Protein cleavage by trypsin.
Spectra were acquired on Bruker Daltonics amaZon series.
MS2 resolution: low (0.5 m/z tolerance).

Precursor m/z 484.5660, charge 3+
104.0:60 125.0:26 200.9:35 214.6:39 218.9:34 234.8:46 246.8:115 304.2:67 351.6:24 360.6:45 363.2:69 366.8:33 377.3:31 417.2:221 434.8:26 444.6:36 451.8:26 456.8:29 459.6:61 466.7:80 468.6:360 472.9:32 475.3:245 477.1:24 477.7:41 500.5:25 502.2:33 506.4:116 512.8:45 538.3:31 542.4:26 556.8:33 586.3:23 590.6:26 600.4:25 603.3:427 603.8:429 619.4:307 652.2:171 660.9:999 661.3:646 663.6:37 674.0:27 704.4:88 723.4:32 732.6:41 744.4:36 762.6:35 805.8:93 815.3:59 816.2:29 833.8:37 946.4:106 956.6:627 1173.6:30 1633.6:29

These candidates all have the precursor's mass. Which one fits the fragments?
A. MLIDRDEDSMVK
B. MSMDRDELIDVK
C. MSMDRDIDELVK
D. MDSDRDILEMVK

D (MDSDRDILEMVK).

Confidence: 99%
Explained peaks:
- b2+, 246.8
- b6++, 360.6
- y6++, 366.8
- y3+, 377.3
- b7++, 417.2
- y8++, 502.2
- y4+, 506.4
- b9++, 538.3
- y10++, 603.3
- y5+, 619.4
- y11-H2O++ or y11-NH3++, 652.2
- y11++, 660.9
- y6+, 732.6
- b7-H2O+, 815.3
- b7-H2O+ isotope, 816.2
- b8+, 946.4